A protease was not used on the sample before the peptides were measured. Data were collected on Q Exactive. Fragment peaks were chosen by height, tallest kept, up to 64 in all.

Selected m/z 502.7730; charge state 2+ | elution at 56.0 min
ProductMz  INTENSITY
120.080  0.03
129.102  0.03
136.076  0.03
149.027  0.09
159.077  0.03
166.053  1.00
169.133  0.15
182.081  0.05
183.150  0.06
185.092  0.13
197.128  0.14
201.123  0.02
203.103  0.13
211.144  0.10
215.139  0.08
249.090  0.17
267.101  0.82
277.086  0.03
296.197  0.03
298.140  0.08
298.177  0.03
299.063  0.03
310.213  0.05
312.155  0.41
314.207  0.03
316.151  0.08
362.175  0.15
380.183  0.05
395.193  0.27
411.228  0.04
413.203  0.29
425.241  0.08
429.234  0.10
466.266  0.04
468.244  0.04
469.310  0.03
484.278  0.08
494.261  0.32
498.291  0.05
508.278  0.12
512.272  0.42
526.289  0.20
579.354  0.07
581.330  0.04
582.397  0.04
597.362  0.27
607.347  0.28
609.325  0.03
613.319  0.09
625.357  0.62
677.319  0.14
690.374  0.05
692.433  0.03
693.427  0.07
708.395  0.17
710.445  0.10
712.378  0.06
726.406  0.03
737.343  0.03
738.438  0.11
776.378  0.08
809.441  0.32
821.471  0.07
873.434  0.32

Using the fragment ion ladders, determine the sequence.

The uncharged mass of the precursor at m/z 502.7730 (2+) is 1003.531 Da.

Series: y; read from: C-terminus; start: water plus a proton (19.018):
y1 166.053: +147.035 = M(+15.99)
y2 267.101: +101.048 = T
y3 380.183: +113.082 = L/I
Going from the last y ion to the whole peptide (MH+): 624.36 = a gap, left open

b series, read from the N-terminus, starting from a proton (1.007):
b2 211.144: +210.137 = a mass that would fit L/I + P
b3 310.213: +99.069 = V
b4 425.241: +115.028 = D
b5 526.289: +101.048 = T
b6 625.357: +99.068 = V
b7 738.438: +113.081 = L/I
MH+ less water exceeds the last b ion by 248.09, corresponding to a mass that would fit M(+15.99) + T

Combined: <gap 210.137>VDTVLTM(+15.99). These steps give only the mass of each gap. Mass does not tell L from I, so L stands for either.

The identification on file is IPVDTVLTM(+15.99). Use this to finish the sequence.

210.137 = IP (calculated 210.137)
Total: 1003.526 Da calculated, 1003.531 Da from the precursor.

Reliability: very high, 99%
What each peak is: {"166.05": "y1", "267.10": "y2", "380.18": "y3", "211.14": "b2", "310.21": "b3", "425.24": "b4", "526.29": "b5", "625.36": "b6", "738.44": "b7", "203.10": "y2-CH4SO", "249.09": "y2-H2O", "362.18": "y3-H2O", "677.32": "y6-H2O", "873.43": "y8-H2O", "508.28": "b5-H2O", "607.35": "b6-H2O", "821.47": "b8-H2O", "183.15": "a2", "498.29": "a5", "597.36": "a6", "710.45": "a7", "494.26": "parent-NH3^2", "169.13": "internal PV-CO", "197.13": "internal PV", "201.12": "internal TV", "215.14": "internal LT", "296.20": "internal TVL-H2O", "298.14": "internal VDT-H2O", "312.16": "internal PVD", "314.21": "internal TVL", "316.15": "internal VDT", "413.20": "internal PVDT", "429.23": "internal DTVL", "512.27": "internal PVDTV"}